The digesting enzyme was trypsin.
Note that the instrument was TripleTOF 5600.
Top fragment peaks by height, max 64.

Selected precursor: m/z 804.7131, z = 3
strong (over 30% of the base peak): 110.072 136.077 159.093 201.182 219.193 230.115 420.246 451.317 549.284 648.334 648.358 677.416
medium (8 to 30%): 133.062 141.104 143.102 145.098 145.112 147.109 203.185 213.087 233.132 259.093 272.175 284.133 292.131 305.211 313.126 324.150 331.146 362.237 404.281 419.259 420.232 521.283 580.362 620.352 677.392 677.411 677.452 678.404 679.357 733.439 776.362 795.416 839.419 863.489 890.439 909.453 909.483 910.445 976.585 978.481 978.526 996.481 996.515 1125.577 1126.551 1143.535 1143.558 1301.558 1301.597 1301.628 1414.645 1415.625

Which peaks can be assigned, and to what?
133.06 (y1), 230.12 (y2), 362.24 (b1), 419.26 (b2), 839.42 (b5), 910.45 (b6), 1301.56 (b9), 1414.65 (b10), 776.36 (b11^2), 213.09 (y2-NH3), 110.07 (immonium H), 136.08 (immonium Y), 159.09 (immonium W)

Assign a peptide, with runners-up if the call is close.
[+304.2054]-GGPYC[+57.0215]AFEDLHWLSNMPN
Match confidence: firm, 99%

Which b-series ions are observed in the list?
b1, b2, b5, b6, b9, b10 and b11.